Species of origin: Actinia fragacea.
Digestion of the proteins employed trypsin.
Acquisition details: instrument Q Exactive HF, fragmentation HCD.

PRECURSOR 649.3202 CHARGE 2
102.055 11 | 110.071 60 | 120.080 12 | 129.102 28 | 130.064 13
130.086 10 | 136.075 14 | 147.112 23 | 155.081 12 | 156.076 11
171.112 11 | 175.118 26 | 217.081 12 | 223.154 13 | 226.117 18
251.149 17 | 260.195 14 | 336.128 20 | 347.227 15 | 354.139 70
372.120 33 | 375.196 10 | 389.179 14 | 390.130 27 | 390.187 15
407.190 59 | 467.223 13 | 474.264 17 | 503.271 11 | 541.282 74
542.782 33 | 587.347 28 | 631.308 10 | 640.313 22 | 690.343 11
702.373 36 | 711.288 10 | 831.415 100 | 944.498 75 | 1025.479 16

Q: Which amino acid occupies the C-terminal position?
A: Arginine, symbol R.

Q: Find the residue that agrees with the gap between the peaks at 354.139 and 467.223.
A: Observed difference: 113.084. Matching residue: leucine or isoleucine (L/I). Residue mass: 113.084.

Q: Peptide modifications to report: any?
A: No, there is none to report.

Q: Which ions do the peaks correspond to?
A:
y1 +R 175.12
y3 +AE 375.20
y4 +V 474.26
y5 +I 587.35
y6 +D 702.37
y7 +E 831.42
y8 +L 944.50
y9++ +H 541.28
b2 +TD 217.08
b3 +H 354.14
b4 +L 467.22
b6 +ED 711.29
b3-H2O 336.13
precursor-H2O++ 640.31
internal-VA 171.11
internal-HL-CO 223.15
internal-HL 251.15
imm. E 102.06
imm. H 110.07

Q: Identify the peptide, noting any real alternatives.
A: TDHLEDIVAER
How sure: almost certain, 99%

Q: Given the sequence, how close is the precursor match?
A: Calc. m/z 649.3228, error -4.0 ppm.

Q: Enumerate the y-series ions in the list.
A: y1, y3, y4, y5, y6, y7, y8 and y9.

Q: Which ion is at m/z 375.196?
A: The ion y3 gives the peak at m/z 375.196; it corresponds to the last 3 residues (AER), charge 1+.